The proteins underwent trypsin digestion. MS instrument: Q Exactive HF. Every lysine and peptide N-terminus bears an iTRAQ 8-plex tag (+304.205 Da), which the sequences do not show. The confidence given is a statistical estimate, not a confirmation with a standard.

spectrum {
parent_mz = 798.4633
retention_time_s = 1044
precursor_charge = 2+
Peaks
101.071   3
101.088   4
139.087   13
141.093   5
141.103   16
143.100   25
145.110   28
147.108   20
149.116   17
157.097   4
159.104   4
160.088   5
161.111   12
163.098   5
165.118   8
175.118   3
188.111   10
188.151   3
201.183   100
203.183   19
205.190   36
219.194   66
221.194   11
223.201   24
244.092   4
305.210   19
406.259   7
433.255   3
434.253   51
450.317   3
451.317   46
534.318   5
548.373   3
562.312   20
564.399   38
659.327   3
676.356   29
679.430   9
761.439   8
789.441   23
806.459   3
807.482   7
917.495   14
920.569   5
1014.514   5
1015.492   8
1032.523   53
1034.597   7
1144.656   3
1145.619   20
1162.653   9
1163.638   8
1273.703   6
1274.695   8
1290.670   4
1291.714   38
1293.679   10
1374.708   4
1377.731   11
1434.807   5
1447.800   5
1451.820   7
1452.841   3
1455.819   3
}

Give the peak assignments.
* 451.317 = y1 +K
* 564.399 = y2 +I
* 679.430 = y3 +D
* 807.482 = y4 +Q
* 920.569 = y5 +L
* 1034.597 = y6 +N
* 1162.653 = y7 +Q
* 434.253 = b1 +E
* 562.312 = b2 +Q
* 676.356 = b3 +N
* 789.441 = b4 +L
* 917.495 = b5 +Q
* 1032.523 = b6 +D
* 1145.619 = b7 +I
* 1144.656 = y7-H2O
* 659.327 = b3-NH3
* 1014.514 = b6-H2O
* 1015.492 = b6-NH3
* 406.259 = a1
* 534.318 = a2
* 761.439 = a4
* 101.071 = imm. Q
* 305.210 = tag ion

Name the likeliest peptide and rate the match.
  EQNLQDIK | 0.99

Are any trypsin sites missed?
No site was missed.

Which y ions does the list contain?
y1, y2, y3, y4, y5, y6 and y7.